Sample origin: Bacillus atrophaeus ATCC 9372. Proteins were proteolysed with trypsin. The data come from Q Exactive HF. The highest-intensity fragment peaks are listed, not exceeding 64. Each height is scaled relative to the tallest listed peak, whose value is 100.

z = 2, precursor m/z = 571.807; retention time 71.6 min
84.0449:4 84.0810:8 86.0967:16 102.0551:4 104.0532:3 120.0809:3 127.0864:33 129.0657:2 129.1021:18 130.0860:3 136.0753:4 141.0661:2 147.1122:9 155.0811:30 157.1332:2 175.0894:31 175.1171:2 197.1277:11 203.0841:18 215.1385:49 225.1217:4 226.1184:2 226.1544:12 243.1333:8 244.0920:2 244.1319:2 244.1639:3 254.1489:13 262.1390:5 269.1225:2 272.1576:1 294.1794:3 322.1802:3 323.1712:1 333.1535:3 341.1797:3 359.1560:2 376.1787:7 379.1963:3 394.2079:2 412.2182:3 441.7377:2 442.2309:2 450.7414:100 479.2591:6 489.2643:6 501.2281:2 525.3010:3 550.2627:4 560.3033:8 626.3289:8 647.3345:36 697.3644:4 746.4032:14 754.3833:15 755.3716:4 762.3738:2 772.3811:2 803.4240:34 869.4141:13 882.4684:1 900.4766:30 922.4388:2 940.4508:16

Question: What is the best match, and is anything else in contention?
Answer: ELPGVSALNDK (prob. 0.99)

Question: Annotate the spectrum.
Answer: Imm-E-H2O at 84.0449, Imm-K-NH3 at 84.0810, Imm-L/I at 86.0967, a1 at 102.0551, internal PG-CO at 127.0864, y1-H2O at 129.1021, y1-NH3 at 130.0860, y1 at 147.1122, internal PG at 155.0811, a2 at 215.1385, b2-H2O at 225.1217, b2 at 243.1333, y2-H2O at 244.1319, internal PGV at 254.1489, y2 at 262.1390, internal SAL at 272.1576, internal PGVS at 341.1797, y3-NH3 at 359.1560, y3 at 376.1787, b4-H2O at 379.1963, internal PGVSA at 412.2182, y9-H2O²⁺ at 441.7377, y9-NH3²⁺ at 442.2309, y9²⁺ at 450.7414, y4 at 489.2643, internal PGVSAL at 525.3010, y5 at 560.3033, y6 at 647.3345, y7 at 746.4032, y8 at 803.4240, y9-H2O at 882.4684, y9 at 900.4766

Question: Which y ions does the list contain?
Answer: y1, y2, y3, y4, y5, y6, y7, y8 and y9.